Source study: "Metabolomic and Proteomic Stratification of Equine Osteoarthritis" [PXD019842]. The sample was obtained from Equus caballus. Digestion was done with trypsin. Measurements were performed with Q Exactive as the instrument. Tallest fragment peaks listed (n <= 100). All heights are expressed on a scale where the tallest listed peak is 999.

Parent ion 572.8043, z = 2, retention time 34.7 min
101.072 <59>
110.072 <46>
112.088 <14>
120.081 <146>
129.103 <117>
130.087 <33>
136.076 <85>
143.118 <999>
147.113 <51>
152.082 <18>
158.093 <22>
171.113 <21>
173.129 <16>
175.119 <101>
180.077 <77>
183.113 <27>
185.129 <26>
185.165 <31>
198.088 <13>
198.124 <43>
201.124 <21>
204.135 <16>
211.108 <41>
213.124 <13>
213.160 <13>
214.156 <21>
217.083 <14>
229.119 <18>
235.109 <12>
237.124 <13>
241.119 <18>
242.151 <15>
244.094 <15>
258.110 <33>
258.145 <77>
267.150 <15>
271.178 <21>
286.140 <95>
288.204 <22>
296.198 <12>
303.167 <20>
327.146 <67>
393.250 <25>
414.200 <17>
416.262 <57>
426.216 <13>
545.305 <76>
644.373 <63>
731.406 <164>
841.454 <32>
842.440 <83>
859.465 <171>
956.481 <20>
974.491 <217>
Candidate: (cam)-IDQSVEQLR (80%)
Peak assignments:
175.12	y1
288.20	y2
416.26	y3
545.31	y4
644.37	y5
731.41	y6
859.47	y7
974.49	y8
171.11	b1
286.14	b2
414.20	b3
158.09	y1-NH3
271.18	y2-NH3
841.45	y7-H2O
842.44	y7-NH3
956.48	y8-H2O
143.12	a1
258.15	a2
201.12	internal-VE-CO
211.11	internal-VE-H2O
214.16	internal-QL-CO
229.12	internal-VE
242.15	internal-QL
244.09	internal-DQ
258.11	internal-EQ
101.07	imm(Q)
112.09	imm(R-NH3)